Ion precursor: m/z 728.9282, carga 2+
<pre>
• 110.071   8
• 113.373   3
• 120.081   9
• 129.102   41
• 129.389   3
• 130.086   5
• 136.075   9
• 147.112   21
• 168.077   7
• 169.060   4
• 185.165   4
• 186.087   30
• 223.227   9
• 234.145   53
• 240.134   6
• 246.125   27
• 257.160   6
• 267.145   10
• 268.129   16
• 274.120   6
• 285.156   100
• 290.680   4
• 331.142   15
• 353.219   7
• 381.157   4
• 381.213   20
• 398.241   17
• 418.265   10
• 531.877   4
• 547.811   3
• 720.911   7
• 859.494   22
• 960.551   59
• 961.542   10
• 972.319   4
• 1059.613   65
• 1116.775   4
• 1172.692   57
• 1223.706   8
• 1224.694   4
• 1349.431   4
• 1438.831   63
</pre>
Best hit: QGVIVTGIRDAISK
Certainty: 0.99
Other candidates: none
PTMs: none | Molecular formula: C63H113N19O20 | Intensity explained: 72% | Protein's organism: Nitrososphaera viennensis
Annotation:
285.156,b3
1059.613,y10
960.551,y9
1172.692,y11
234.145,y2
129.102,y1-H2O
186.087,b2
859.494,y8
147.112,y1
381.213,b4-NH3
398.241,b4
268.129,b3-NH3
418.265,y4
267.145,b3-H2O
1223.706,b12
168.077,b2-H2O
257.160,a3
130.086,y1-NH3
169.060,b2-NH3

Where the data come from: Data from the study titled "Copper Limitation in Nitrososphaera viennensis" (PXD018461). Biological source: Nitrososphaera viennensis EN76. The digestion used trypsin. For these measurements the instrument was Q Exactive Plus. These are deconvoluted peaks, so an ion of higher charge, the precursor included, can appear at its 1+ m/z.